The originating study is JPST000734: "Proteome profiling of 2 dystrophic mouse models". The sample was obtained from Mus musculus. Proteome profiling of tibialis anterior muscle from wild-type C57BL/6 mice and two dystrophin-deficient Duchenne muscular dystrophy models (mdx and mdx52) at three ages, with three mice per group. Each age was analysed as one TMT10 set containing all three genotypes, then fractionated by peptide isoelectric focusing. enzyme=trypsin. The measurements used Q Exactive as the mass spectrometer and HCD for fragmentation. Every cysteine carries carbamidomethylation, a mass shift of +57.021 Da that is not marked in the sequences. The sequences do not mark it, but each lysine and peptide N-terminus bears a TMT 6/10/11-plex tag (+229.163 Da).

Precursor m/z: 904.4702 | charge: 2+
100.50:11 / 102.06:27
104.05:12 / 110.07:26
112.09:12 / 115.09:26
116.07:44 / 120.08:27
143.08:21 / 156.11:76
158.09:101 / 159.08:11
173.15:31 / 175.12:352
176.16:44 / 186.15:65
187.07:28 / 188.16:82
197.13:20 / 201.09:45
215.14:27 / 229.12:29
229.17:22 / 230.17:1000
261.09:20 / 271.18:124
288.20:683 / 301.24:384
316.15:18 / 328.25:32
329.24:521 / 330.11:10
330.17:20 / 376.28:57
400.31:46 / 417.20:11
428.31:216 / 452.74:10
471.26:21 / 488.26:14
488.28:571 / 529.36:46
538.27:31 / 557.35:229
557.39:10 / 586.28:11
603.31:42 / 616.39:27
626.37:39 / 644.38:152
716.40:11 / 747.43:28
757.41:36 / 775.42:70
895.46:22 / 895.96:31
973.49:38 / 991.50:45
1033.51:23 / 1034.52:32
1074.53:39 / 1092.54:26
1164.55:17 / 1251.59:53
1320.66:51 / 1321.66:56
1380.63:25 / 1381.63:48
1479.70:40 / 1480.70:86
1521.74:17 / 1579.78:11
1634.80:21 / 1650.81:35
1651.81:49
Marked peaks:
* 102.06 = E immonium
* 104.05 = M immonium
* 112.09 = R-NH3 immonium
* 158.09 = y1-NH3
* 159.08 = DA-CO internal
* 175.12 = y1
* 187.07 = DA internal
* 197.13 = TL-H2O internal
* 201.09 = AE internal
* 215.14 = TL internal
* 229.12 = VE internal
* 230.17 = cleaved tag
* 261.09 = MQ(deam) internal
* 271.18 = y2-NH3
* 288.20 = y2
* 301.24 = a1
* 316.15 = VES internal
* 329.24 = b1
* 330.17 = TLD internal
* 400.31 = a2
* 417.20 = STLD internal
* 428.31 = b2
* 452.74 = y8 2+
* 471.26 = y4-NH3
* 488.28 = y4
* 529.36 = a3
* 557.35 = b3
* 586.28 = y5-NH3
* 603.31 = y5
* 616.39 = a4
* 626.37 = b4-H2O
* 644.38 = b4
* 716.40 = y6
* 747.43 = a5
* 757.41 = b5-H2O
* 775.42 = b5
* 895.46 = p-H2O 2+
* 895.96 = p-NH3 2+
* 973.49 = b7-H2O
* 991.50 = b7
* 1033.51 = y9
* 1074.53 = b8-H2O
* 1092.54 = b8
* 1164.55 = y10
* 1251.59 = y11
* 1320.66 = b10
* 1321.66 = b10 13C
* 1380.63 = y12
* 1479.70 = y13
Peptide call: VVESMQ(deam)STLDAEIR
ID confidence: 95%
Mods: deamidation on Q6 | Calculated monoisotopic mass: 1806.9236 Da | Precursor error: +1.2 ppm | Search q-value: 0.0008 | Measured neutral mass: 1806.926 Da | Residues whose order the peaks leave open: A11-E12